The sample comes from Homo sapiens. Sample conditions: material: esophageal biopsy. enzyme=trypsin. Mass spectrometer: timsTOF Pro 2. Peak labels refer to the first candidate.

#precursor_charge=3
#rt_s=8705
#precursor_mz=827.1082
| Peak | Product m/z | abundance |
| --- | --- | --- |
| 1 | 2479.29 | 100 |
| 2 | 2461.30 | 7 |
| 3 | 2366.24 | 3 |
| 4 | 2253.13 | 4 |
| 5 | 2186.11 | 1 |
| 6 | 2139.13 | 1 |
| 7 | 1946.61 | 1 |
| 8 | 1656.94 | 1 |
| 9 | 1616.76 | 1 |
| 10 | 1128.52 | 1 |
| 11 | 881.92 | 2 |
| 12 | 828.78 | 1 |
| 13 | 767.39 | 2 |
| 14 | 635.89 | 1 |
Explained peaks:
y19: 2253.13
y20: 2366.24
b19: 2186.11
Top candidate: LLDEDHTGTVEFKEFLVLVFK - 60%
Measured neutral mass: 2478.303 Da